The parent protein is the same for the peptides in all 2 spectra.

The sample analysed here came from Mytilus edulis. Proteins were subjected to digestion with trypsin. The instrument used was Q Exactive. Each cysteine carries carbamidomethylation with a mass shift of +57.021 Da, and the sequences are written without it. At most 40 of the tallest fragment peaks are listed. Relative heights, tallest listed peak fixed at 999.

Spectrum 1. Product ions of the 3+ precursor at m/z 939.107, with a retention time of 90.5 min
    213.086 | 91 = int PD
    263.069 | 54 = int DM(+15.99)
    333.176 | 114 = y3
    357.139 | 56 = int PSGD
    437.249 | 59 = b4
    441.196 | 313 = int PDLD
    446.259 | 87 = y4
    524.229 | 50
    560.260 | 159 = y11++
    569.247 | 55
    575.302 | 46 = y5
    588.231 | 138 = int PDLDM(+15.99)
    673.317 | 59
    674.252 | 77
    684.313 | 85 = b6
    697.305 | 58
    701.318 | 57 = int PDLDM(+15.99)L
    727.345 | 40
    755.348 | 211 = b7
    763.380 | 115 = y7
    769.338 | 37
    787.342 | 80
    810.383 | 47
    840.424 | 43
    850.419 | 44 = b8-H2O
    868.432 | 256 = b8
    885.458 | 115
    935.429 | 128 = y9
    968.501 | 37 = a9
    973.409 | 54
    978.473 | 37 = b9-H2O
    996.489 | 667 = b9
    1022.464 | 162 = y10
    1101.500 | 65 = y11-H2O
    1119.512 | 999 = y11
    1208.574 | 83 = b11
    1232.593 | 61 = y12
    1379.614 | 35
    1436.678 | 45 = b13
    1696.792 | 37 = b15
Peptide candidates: {"SVIHSCALQPDLDM(+15.99)LPSGDSTEIGEK": 0.99}

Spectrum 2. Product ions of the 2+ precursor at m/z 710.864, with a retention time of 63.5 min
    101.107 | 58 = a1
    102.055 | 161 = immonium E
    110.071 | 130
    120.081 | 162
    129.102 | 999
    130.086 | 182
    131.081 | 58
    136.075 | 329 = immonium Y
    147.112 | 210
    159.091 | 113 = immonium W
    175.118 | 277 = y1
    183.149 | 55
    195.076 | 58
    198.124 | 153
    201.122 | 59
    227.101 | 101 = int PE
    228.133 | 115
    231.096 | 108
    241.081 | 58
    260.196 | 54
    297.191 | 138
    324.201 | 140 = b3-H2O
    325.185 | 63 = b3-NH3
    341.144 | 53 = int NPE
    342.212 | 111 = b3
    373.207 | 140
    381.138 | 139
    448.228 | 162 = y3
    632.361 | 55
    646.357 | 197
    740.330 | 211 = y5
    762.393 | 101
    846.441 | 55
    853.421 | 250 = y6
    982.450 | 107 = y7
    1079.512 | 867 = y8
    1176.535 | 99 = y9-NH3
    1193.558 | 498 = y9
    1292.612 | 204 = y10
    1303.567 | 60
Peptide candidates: {"KVNPELYESWR": 0.99}

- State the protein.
  ABCC9 (MEDL_63828, A0A8S3VBW3).